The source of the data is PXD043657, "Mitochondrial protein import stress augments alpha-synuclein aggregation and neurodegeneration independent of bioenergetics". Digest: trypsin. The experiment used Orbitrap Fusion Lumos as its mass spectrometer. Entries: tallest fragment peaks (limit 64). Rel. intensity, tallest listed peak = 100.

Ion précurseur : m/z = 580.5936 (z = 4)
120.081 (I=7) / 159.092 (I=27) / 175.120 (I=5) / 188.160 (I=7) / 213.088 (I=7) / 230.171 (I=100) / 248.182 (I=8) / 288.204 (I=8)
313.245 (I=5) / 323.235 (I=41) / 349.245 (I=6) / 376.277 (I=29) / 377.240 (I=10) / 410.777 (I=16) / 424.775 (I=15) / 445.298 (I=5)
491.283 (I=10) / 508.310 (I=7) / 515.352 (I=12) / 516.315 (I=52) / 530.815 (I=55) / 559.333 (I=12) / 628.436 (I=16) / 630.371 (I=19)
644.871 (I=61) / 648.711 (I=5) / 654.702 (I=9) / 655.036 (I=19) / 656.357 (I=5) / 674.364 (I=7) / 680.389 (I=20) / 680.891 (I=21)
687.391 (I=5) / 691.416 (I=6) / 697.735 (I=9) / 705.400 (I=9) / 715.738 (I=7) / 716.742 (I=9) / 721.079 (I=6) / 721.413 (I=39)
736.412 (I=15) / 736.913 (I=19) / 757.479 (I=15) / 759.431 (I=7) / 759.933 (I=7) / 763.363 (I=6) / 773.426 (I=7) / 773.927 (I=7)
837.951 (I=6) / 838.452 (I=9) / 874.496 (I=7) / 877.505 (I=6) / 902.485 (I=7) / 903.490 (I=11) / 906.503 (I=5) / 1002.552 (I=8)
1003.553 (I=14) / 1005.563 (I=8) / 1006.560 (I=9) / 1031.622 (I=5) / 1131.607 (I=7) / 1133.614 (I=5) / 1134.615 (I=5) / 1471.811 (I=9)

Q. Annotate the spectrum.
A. 120.081: immonium F, 159.092: immonium W, 213.088: internal PD, 230.171: cleaved tag, 323.235: y3++, 349.245: a1, 376.277: y1, 377.240: b1, 424.775: b3++, 491.283: b2, 515.352: y2-NH3, 516.315: y6++, 530.815: b5++, 628.436: y3-NH3, 630.371: y8++, 644.871: b7++, 680.389: b8++, 680.891: b8++ M+1, 736.412: y10++, 736.913: y10++ M+1, 757.479: y4-NH3, 773.426: b9++, 773.927: b9++ M+1, 837.951: b10++, 838.452: b10++ M+1, 1031.622: y6, 1471.811: y10

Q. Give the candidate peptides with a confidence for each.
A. (+229.16)-FNK(+229.16)PDIDAWELRK(+229.16) (confidence 99%)

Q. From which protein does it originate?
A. Cytochrome c oxidase subunit 5A, mitochondrial (Cox5a, P12787), residues 56 to 68.